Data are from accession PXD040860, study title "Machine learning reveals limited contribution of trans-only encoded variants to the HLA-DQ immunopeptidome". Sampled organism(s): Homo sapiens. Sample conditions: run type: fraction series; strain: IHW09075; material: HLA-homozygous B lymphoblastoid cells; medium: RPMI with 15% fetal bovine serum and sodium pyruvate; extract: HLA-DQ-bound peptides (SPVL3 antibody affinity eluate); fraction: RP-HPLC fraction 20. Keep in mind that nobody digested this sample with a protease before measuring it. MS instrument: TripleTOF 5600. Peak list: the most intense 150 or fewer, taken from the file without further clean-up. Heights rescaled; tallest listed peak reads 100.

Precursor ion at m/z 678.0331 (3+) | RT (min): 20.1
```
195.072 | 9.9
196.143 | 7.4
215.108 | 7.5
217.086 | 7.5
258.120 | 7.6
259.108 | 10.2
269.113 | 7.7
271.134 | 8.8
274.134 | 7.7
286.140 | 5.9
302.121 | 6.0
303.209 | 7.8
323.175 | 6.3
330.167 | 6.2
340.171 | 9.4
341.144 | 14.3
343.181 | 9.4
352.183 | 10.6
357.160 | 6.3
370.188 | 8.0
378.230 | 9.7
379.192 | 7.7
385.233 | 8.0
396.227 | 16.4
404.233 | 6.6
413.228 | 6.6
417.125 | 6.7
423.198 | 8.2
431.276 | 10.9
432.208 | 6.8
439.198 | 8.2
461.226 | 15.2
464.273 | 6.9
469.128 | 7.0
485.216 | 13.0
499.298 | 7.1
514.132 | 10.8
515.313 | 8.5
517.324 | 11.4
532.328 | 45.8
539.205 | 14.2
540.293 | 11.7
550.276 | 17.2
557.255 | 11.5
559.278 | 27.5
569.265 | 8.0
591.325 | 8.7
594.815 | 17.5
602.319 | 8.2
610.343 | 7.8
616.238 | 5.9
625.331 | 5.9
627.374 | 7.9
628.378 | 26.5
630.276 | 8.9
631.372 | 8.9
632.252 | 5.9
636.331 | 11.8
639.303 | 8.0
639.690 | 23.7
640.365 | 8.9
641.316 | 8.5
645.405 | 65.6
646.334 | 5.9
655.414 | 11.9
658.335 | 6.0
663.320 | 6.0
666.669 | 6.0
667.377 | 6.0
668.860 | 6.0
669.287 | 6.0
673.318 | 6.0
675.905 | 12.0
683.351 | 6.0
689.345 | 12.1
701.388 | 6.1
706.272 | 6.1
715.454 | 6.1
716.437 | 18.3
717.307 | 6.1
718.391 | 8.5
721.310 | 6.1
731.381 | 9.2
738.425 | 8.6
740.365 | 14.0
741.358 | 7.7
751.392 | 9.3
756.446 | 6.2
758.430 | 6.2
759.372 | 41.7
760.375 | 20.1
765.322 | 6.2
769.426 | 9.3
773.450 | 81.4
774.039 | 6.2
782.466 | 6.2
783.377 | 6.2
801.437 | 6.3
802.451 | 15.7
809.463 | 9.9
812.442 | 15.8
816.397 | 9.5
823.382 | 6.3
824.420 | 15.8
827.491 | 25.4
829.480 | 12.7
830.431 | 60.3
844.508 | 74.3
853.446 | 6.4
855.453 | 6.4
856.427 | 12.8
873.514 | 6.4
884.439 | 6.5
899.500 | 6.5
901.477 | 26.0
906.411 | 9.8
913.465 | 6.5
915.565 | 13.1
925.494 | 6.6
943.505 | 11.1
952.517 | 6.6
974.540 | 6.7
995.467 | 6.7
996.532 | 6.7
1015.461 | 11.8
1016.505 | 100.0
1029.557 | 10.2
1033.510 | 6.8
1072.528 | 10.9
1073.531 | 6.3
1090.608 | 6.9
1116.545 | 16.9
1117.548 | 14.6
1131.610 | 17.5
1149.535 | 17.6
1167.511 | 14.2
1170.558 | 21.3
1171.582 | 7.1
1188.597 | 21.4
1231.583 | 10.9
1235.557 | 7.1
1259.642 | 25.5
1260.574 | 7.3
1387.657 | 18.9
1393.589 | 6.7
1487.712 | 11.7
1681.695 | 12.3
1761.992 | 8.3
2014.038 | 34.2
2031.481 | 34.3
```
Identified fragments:
217.086 DT internal
303.209 y2
378.230 y6-H2O++
385.233 b3
431.276 y3
515.313 y4-NH3
532.328 y4
550.276 b10-H2O++
559.278 b10++
594.815 b11++
627.374 y5-H2O
628.378 y5-NH3
639.690 y17+++
641.316 b5-NH3
645.405 y5
658.335 b5
741.358 b6-H2O
756.446 y6-NH3
759.372 b6
760.375 b6 13C
773.450 y6
801.437 b15++
812.442 b7-H2O
824.420 y15++
827.491 y7-NH3
830.431 b7
844.508 y7
856.427 b16-H2O++
884.439 b8-NH3
901.477 b8
915.565 y8
943.505 b17++
1016.505 b9
1131.610 y10
1170.558 b11-H2O
1171.582 b11-NH3
1188.597 b11
1259.642 b12
1387.657 b13
Best candidate: DLRSWTAADTAAQITQRK (99%)
Modified residues: none
Elemental formula: C86H142N28O29
Neutral mass: 2031.077 Da
Stretches of unproven order: L2-R3, S4-W5